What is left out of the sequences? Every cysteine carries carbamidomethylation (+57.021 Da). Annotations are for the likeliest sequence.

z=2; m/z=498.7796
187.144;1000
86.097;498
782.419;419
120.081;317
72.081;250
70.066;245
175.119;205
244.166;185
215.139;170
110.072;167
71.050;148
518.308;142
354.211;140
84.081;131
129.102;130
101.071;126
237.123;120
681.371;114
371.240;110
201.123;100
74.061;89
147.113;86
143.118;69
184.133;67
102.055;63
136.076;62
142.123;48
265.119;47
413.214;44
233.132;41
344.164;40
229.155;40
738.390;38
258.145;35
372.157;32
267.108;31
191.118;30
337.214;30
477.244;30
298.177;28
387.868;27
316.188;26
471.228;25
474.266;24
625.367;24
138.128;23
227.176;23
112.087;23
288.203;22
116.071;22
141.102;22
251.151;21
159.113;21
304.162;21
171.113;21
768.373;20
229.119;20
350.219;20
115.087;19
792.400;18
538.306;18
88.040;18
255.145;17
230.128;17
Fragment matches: 175.12: y1 +R, 371.24: y3 +PV, 518.31: y4 +F, 681.37: y5 +Y, 782.42: y6 +T, 215.14: b2 +TI, 316.19: b3 +T, 354.21: y3-NH3, 298.18: b3-H2O, 74.06: a1, 187.14: a2, 237.12: internal TY-CO, 265.12: internal TY, 70.07: immonium P, 72.08: immonium V, 86.10: immonium L/I, 112.09: immonium R-NH3, 120.08: immonium F, 136.08: immonium Y
Peptide call: TITYFPVR - confident
Error: +0.6 ppm
Intensity explained: 65%
Bonds covered: 5 of 7
Precursor neutral mass: 995.545 Da
Specificity: one end was not made by the enzyme
Stretches of unproven order: T1-I2, P6-V7

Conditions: The sample is from Canis lupus familiaris. Enzymatic digestion was performed using trypsin. Instrument: Q Exactive Plus.